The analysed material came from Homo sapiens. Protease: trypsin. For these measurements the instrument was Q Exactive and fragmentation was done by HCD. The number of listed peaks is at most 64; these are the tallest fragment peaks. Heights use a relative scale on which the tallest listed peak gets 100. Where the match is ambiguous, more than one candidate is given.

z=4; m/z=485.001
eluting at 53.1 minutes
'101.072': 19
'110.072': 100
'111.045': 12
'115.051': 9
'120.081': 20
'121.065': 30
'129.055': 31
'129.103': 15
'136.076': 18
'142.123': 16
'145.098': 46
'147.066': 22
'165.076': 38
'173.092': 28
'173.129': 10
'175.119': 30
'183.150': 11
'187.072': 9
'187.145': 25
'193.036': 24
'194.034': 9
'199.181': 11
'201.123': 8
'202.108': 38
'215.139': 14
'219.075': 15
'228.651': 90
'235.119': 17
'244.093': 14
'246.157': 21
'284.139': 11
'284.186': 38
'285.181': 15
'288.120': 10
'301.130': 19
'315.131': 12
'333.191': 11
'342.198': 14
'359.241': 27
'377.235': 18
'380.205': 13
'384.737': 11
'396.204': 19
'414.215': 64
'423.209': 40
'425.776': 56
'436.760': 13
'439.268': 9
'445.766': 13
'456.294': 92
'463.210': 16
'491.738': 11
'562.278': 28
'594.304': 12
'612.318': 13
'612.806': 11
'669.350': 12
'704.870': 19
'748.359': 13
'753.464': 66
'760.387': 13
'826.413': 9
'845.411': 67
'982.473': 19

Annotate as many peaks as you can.
101.072: imm(Q), 110.072: imm(H), 175.119: y1, 187.145: a2, 215.139: b2, 288.120: int TAD, 315.131: int ADQ, 423.209: y6++, 463.210: y3, 491.738: y7++, 562.278: y4, 612.806: y8++, 669.350: y9++, 704.870: y10++, 748.359: y5, 760.387: y11-NH3++, 826.413: y12++, 845.411: y6, 982.473: y7

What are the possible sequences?
ITADQALK[GG]HPWVC[Carbamidomethyl]QR
Match confidence: 99%
Alternatives: nothing close

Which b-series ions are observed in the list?
b2.

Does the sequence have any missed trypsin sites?
Count: 0.

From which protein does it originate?
Calcium/calmodulin-dependent protein kinase type II subunit gamma (CAMK2G, Q13555), residues 261 to 275.